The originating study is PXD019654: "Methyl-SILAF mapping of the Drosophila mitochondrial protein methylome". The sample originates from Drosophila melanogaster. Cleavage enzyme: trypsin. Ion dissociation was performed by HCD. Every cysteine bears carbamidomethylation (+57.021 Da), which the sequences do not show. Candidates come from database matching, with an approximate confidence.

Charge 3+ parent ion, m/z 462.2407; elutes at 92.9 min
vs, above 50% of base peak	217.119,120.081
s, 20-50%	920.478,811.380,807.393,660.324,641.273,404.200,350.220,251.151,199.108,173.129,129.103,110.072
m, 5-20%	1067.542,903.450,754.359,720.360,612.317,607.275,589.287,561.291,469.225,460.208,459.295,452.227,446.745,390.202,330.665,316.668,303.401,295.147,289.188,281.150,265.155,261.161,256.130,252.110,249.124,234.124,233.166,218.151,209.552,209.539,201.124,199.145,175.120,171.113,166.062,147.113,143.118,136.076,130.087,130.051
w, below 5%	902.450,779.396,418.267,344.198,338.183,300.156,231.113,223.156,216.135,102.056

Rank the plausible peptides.
- SLHNHAFIFTPT (0.99)

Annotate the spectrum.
{"y2+ +PT": 217.119, "b2+ +SL": 201.124, "b3+ +H": 338.183, "b4+ +N": 452.227, "b5+ +H": 589.287, "b5++": 295.147, "b6+ +A": 660.324, "b6++": 330.665, "b7+ +F": 807.393, "b7++": 404.200, "b8+ +I": 920.478, "b9+ +F": 1067.542, "y1-H2O+": 102.056, "y2-H2O+": 199.108, "y3-H2O+": 300.156, "b8-NH3+": 903.450, "a2+": 173.129, "a5+": 561.291, "a7+": 779.396, "internal-LH-CO": 223.156, "internal-FT-H2O": 231.113, "internal-FI-CO": 233.166, "internal-FT": 249.124, "internal-LH": 251.151, "internal-HN": 252.110, "internal-FI": 261.161, "internal-HNHA": 460.208, "H immonium": 110.072, "F immonium": 120.081}

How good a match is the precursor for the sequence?
The error is +4.9 ppm relative to the theoretical m/z of 462.2385.

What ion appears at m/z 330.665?
m/z 330.665 is b6++: the first 6 residues (SLHNHA), charge 2+.